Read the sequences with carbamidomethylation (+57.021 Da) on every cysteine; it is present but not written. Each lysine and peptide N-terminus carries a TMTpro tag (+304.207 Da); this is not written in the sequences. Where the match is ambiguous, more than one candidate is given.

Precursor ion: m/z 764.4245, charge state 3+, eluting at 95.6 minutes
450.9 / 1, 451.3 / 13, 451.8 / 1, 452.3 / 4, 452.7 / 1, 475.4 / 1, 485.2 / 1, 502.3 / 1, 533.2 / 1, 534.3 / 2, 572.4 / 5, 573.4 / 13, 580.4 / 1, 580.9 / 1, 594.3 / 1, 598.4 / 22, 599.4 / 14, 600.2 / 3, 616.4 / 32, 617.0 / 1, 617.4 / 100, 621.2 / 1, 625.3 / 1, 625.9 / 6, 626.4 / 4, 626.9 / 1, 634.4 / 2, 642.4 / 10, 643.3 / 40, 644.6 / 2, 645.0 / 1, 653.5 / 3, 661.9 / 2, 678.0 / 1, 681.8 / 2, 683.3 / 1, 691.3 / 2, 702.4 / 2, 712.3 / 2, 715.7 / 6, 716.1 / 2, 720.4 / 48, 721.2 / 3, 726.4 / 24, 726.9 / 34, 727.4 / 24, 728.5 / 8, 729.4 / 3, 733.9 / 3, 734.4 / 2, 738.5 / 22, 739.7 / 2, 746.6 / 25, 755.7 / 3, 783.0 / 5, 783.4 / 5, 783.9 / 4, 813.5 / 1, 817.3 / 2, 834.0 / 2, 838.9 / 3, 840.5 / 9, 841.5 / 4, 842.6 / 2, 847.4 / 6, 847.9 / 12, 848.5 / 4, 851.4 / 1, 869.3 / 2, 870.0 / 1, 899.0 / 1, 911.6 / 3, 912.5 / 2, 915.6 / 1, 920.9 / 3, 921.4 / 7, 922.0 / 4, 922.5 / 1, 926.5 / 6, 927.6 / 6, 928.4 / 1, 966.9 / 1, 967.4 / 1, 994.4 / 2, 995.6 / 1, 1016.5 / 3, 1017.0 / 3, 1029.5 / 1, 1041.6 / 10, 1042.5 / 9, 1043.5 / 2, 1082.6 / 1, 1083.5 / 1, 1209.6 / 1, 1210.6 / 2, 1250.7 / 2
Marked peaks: 451.3 y1 | 598.4 y2 | 727.4 y3 | 840.5 y4 | 911.6 y5 | 625.9 y9^2+ | 926.5 b5 | 1041.6 b6 | 726.4 b11^2+ | 783.0 b12^2+ | 847.9 b13^2+ | 728.5 y3 isotope | 841.5 y4 isotope | 912.5 y5 isotope
First choice: TM[Oxidation]FLLDPAGNALEFK
Probability correct: 0.99
PTMs: oxidation on M2
Calculated mass: 2290.2528 Da
Precursor error: -0.5 ppm
Share of listed intensity explained: 22%
Cleavages seen: 7 of 14
Protein: Putative dioxygenase (KY5_0686, A0A291Q2L2)
Taxon: Streptomyces formicae
Measured neutral mass: 2290.252 Da
Order taken from the database: T1-L5, P7-N10

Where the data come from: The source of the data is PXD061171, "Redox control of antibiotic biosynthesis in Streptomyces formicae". The analysed material came from Streptomyces formicae. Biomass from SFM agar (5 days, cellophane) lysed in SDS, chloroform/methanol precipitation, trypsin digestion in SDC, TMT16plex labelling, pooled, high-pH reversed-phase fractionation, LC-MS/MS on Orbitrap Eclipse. Conditions of this sample: material: whole-cell biomass; medium: SFM agar; time: 5 days growth. Digestion: trypsin. Instrument used: Orbitrap Eclipse. Fragmentation used: CID. MS2 resolution: low (0.5 m/z tolerance).